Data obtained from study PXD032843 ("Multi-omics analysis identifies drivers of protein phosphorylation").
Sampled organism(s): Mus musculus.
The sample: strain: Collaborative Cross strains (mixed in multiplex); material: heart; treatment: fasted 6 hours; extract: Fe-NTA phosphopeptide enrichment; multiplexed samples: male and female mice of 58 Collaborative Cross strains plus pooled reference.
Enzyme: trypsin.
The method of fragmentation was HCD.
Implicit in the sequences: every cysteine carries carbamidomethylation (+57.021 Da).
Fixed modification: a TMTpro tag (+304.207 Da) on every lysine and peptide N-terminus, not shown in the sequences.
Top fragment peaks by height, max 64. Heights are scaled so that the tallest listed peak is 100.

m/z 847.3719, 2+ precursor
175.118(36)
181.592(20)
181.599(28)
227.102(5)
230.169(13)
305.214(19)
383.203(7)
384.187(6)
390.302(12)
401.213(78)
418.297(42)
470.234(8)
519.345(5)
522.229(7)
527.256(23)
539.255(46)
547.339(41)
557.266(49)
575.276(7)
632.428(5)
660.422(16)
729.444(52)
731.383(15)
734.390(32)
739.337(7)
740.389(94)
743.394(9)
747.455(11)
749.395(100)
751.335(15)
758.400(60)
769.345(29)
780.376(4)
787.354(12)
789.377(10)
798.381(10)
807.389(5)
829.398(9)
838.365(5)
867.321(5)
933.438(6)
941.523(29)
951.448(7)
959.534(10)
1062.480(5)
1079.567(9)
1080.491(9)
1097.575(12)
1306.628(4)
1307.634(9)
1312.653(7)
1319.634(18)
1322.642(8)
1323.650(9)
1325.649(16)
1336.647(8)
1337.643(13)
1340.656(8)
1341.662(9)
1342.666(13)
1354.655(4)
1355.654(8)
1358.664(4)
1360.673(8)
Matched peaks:
* 175.118 = y1
* 401.213 = y3
* 867.321 = y7
* 418.297 = b1
* 547.339 = b2
* 660.422 = b3
* 383.203 = y3-H2O
* 384.187 = y3-NH3
* 470.234 = y4-H3PO4
* 557.266 = y5-H3PO4
* 769.345 = y7-H3PO4
* 729.444 = b4-H3PO4
* 941.523 = b6-H3PO4
* 390.302 = a1
* 519.345 = a2
* 632.428 = a3
* 798.381 = prec-H3PO4^2
* 838.365 = prec-H2O^2
* 305.214 = tag ion
Putative peptide: LEIS(ph)PDSS(ph)PER [very high, 98%]
Mods: phosphorylation on S4 and phosphorylation on S8
Calculated mass: 1692.7334 Da
Bond coverage: 6 of 10
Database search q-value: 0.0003
Protein match: Plakophilin-2 (Pkp2, Q9CQ73)
Location: 148-158
Species: Mus musculus
Neutral mass: 1692.729 Da